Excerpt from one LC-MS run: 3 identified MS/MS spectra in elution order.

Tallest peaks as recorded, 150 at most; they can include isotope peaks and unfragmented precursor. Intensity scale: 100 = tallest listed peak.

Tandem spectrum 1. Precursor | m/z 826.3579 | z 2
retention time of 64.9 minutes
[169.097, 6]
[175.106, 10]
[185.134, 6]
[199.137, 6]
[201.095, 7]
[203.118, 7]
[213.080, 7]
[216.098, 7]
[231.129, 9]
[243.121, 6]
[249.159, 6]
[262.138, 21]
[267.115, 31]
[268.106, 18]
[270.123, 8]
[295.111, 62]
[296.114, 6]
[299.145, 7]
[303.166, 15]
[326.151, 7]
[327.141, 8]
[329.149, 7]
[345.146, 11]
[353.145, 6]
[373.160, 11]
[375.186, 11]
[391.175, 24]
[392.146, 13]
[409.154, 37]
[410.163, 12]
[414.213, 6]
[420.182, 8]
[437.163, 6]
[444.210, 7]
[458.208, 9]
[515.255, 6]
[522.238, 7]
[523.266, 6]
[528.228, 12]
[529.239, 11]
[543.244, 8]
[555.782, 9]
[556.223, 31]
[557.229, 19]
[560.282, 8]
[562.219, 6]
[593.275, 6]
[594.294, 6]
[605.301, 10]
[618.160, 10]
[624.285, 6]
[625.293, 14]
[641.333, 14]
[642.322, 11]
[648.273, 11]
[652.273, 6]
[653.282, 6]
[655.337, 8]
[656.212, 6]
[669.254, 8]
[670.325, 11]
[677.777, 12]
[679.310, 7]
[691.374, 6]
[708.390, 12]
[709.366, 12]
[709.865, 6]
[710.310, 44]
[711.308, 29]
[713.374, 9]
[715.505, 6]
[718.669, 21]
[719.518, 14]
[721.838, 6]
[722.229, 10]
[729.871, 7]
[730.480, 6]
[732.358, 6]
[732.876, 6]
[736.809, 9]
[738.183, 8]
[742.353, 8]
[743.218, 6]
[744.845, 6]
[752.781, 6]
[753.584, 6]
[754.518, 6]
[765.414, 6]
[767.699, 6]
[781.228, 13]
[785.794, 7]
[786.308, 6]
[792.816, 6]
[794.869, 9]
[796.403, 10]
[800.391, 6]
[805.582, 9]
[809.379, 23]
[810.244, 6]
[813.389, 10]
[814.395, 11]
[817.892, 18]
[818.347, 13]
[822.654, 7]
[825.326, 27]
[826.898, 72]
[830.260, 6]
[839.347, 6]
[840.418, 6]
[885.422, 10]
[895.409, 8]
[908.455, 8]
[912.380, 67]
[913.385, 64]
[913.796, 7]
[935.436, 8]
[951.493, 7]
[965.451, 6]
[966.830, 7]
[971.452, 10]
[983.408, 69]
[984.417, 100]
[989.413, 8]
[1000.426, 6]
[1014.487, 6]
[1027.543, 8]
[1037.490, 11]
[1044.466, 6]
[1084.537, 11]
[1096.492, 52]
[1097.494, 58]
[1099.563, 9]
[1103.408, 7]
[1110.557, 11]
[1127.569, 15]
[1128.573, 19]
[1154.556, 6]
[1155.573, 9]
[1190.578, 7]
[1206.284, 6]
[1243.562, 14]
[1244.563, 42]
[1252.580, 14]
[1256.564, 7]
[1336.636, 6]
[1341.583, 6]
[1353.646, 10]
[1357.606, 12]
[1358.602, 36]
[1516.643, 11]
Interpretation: M(ox)FNFLASDGFDESR
Confidence in the match: strong
Runners-up: none
Precursor mass error: +1.7 ppm
Bond coverage: 6 of 13
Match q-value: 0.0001
Source protein: Acetyl-CoA carboxylase ACC1 (ACC1, S8FE00)
Peak labels: 983.41 [y9]; 912.38 [y8]; 913.39 [y8+i]; 295.11 [b2]; 1097.49 [y10+i]; 1096.49 [y10]; 710.31 [y6]; 409.15 [b3]; 267.12 [a2]; 556.22 [b4]; 711.31 [y6+i]; 557.23 [b4+i]; 1243.56 [y11]; 392.15 [internal FDE]; 1357.61 [y12]; 528.23 [a4]; 679.31 [y12(2+)]; 296.11 [b2+i]

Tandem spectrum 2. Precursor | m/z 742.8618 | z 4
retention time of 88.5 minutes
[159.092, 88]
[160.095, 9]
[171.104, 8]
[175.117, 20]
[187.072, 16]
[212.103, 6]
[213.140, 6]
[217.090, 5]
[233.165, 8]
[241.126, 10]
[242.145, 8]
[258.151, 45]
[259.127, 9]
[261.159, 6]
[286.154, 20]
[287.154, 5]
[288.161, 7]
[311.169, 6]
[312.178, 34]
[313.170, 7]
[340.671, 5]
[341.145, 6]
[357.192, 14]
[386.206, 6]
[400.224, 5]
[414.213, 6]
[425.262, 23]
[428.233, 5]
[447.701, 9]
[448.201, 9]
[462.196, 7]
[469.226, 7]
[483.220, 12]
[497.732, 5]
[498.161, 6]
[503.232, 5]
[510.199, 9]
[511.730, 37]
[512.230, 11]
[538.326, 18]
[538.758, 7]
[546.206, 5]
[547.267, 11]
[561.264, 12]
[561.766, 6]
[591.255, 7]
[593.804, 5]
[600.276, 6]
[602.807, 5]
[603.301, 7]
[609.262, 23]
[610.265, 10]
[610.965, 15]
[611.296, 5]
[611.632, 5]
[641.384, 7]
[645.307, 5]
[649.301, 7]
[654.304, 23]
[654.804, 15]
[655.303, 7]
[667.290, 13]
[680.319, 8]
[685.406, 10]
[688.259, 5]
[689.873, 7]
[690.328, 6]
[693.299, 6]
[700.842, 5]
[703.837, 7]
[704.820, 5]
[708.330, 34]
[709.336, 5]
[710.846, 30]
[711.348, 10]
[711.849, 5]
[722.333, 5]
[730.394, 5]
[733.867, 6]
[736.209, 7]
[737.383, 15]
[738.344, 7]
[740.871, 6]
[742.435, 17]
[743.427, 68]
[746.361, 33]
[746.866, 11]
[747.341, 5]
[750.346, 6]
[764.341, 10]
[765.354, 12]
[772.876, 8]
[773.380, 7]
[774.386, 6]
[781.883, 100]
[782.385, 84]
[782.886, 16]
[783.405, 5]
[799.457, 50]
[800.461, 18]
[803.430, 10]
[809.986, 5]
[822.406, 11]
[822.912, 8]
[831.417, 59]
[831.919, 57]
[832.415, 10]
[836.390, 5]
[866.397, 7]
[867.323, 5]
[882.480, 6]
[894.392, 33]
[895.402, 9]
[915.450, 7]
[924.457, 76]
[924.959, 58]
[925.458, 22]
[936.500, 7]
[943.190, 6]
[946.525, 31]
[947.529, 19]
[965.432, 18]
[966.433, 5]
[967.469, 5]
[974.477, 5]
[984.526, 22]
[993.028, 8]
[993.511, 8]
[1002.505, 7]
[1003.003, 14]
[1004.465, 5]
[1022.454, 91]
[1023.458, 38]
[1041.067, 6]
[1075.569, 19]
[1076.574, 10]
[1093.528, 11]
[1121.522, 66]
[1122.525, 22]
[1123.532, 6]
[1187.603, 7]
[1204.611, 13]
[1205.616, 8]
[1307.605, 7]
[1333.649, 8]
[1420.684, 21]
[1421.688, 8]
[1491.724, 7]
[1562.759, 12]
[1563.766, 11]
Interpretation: AGEHDVVGEAGVWVAASEEEFGGFIIHR
Confidence in the match: very strong
Runners-up: none
Precursor mass error: +1.0 ppm
Bond coverage: 20 of 27
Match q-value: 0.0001
Source protein: AP2 domain transcription factor AP2XII-1 (AP2XII1, S8EQW3)
Peak labels: 781.88 [y14(2+)]; 1022.45 [b11]; 159.09 [Imm-W]; 782.39 [y14(2+)+i]; 924.46 [y16(2+)]; 1121.52 [b12]; 831.42 [y15(2+)]; 924.96 [y16(2+)+i]; 831.92 [y15(2+)+i]; 799.46 [y7]; 1023.46 [b11+i]; 511.73 [b11(2+)]; 312.18 [y2]; 708.33 [b7]; 894.39 [b9]; 746.36 [y13(2+)]; 946.53 [y8]; 710.85 [y12(2+)]; 609.26 [b6]; 654.30 [b13(2+)]; 425.26 [y3]; 1122.53 [b12+i]; 925.46 [y16(2+)+2i]; 1420.68 [y12]; 286.15 [internal VW]; 175.12 [y1]; 1075.57 [y9]; 947.53 [y8+i]; 965.43 [b10]; 800.46 [y7+i]; 782.89 [y14(2+)+2i]; 187.07 [internal GE]; 654.80 [b13(2+)+i]; 357.19 [internal WVA]; 1003.00 [y18(2+)+i]; 1204.61 [y10]; 483.22 [b10(2+)]; 765.35 [b8]; 561.26 [b12(2+)]; 1562.76 [y14]; 746.87 [y13(2+)+i]; 1093.53 [y20-H2O(2+)]; 1563.77 [y14+i]; 512.23 [b11(2+)+i]; 822.41 [y15-H2O(2+)]; 610.27 [b6+i]; 1076.57 [y9+i]; 711.35 [y12(2+)+i]; 832.42 [y15(2+)+2i]; 510.20 [b5]; 160.10 [Imm-W+i]; 447.70 [b9(2+)]; 448.20 [b9(2+)+i]; 895.40 [b9+i]; 1333.65 [y11]; 233.17 [internal FI-CO]; 772.88 [y14-H2O(2+)]; 1205.62 [y10+i]; 822.91 [y15-H2O(2+)+i]; 1421.69 [y12+i]; 1002.51 [y18(2+)]; 866.40 [a9]; 1307.61 [b13]; 703.84 [b14(2+)]; 773.38 [y14-H2O(2+)+i]; 591.26 [b6-H2O]; 915.45 [y16-H2O(2+)]; 655.30 [b13(2+)+2i]; 1491.72 [y13]; 561.77 [b12(2+)+i]; 1123.53 [b12+2i]; 261.16 [internal FI]; 414.21 [internal AGVW]; 602.81 [y10(2+)]; 709.34 [b7+i]; 966.43 [b10+i]; 747.34 [b8-H2O]; 593.80 [y10-H2O(2+)]; 711.85 [y12(2+)+2i]

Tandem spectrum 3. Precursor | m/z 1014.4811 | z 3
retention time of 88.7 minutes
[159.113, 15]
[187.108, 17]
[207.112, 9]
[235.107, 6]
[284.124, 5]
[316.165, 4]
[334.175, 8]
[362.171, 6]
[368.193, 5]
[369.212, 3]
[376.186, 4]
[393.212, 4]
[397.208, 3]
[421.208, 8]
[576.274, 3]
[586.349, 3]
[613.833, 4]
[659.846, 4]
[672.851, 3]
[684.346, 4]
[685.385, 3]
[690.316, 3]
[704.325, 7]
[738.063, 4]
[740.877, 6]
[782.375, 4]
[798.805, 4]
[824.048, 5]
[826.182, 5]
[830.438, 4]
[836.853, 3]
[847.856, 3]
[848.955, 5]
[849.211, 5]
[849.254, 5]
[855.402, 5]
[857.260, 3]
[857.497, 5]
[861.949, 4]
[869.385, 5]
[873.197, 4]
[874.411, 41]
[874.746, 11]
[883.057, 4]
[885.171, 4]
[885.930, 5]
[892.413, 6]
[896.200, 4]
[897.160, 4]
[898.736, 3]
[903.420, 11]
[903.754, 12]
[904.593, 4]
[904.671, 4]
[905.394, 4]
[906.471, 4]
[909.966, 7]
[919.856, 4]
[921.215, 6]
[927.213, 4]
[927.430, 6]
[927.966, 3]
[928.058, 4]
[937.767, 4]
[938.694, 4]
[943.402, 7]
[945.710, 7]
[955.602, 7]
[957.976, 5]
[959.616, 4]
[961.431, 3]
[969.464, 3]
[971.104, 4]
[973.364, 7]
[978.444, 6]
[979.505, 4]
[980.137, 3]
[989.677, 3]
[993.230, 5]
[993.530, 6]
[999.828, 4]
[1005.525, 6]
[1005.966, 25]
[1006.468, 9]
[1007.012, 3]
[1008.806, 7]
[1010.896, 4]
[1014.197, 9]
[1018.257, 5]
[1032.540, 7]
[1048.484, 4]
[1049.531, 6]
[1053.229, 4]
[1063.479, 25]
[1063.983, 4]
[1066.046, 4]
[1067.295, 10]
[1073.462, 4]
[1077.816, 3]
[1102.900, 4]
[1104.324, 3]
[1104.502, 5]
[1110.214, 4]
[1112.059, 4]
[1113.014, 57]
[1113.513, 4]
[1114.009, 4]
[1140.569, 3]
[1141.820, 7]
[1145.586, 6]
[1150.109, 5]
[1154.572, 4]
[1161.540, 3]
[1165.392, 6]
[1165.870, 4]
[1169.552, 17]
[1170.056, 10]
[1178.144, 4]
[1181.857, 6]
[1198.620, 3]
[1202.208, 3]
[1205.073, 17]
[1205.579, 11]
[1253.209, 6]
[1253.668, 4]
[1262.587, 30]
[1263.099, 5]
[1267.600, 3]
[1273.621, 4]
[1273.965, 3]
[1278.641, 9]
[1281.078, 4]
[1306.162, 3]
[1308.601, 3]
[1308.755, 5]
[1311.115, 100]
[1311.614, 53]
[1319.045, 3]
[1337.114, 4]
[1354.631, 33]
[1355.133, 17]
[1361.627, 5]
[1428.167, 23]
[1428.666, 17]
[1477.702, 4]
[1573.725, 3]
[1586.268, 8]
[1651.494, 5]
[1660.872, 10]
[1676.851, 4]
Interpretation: SVFSPDAIVDNFADRPC(cam)QSAWDLFQR
Confidence in the match: strong
Runners-up: none
Precursor mass error: +2.5 ppm
Bond coverage: 11 of 25
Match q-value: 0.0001
Source protein: Long-chain fatty acid CoA ligase, putative (TGME49_243800, S8FA45)
Peak labels: 1311.12 [y22(2+)]; 1113.01 [y18(2+)]; 1311.61 [y22(2+)+i]; 1354.63 [y23(2+)]; 1262.59 [y21(2+)]; 1063.48 [y17(2+)]; 1005.97 [y16(2+)]; 1428.17 [y24(2+)]; 1355.13 [y23(2+)+i]; 1428.67 [y24(2+)+i]; 1169.55 [y19(2+)]; 187.11 [b2]; 1205.07 [y20(2+)]; 159.11 [a2]; 903.75 [y23(3+)+i]; 903.42 [y23(3+)]; 1205.58 [y20(2+)+i]; 1170.06 [y19(2+)+i]; 207.11 [internal FS-CO]; 1006.47 [y16(2+)+i]; 334.18 [b3]; 421.21 [b4]; 1008.81 [precursor-NH3(3+)]; 704.33 [b7]; 235.11 [internal FS]; 284.12 [internal PDA]; 1263.10 [y21(2+)+i]; 1361.63 [b24-NH3(2+)]; 1104.50 [y18-NH3(2+)]; 376.19 [internal DLF]; 1477.70 [y25(2+)]; 1113.51 [y18(2+)+i]; 782.38 [y12(2+)]; 1063.98 [y17(2+)+i]; 393.21 [a4]; 316.17 [b3-H2O]; 1114.01 [y18(2+)+2i]; 397.21 [internal PDAI]

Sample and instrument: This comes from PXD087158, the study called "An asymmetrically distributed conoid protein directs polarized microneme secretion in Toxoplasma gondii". Organism: Toxoplasma gondii ME49. Recorded for this sample: extract: streptavidin enrichment of biotinylated proteins, in-gel tryptic digest. The proteins underwent trypsin digestion.